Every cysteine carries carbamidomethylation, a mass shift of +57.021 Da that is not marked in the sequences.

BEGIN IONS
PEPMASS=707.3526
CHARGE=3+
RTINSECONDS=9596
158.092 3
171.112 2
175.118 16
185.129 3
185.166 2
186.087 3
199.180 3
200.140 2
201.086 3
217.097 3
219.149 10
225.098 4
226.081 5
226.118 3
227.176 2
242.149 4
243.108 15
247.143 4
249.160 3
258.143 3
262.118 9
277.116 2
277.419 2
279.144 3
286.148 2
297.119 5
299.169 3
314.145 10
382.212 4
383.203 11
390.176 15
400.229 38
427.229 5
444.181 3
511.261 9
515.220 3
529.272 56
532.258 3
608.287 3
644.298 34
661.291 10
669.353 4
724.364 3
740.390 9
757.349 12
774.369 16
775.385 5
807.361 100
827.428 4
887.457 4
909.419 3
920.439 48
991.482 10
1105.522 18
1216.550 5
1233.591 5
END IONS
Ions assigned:
y6 807.36
y4 529.27
y7 920.44
y3 400.23
y5 644.30
y9 1105.52
y1 175.12
b7 774.37
int NQ 243.11
b3 390.18
b7-NH3 757.35
y3-NH3 383.20
b6 661.29
y8 991.48
int NQA 314.15
b2 262.12
y4-H2O 511.26
y10-NH3 1216.55
int LQNA 427.23
y10 1233.59
b8 887.46
int LQ 242.15
int NAI 299.17
int PQ 226.12
y1-NH3 158.09
b5-NH3 515.22
int LL-CO 199.18
y10-H2O 2+ 608.29
int AE 201.09
b4-NH3 444.18
int NA 186.09
int AI 185.13
int LL 227.18
y2-NH3 286.15
Interpretation: FNQAAELLQNAIYDEPQR, probability 99%
Modified residues: none
Calculated mass: 2119.0334 Da
Precursor error: +1.2 ppm
Share of listed intensity explained: 85%
From protein: Motility hub protein FimV (fimV, Q9HZA6)
Order not shown by the fragments: F1-N2, A4-E6, P16-Q17

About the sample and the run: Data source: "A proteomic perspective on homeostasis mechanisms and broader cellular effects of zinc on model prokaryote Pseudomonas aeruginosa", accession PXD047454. The sample comes from Pseudomonas aeruginosa PAO1. Conditions of this sample: material: cells; medium: M9 minimal medium; time: 16 h (mid-log phase). Enzyme used for proteolysis: trypsin. Instrument: Q Exactive.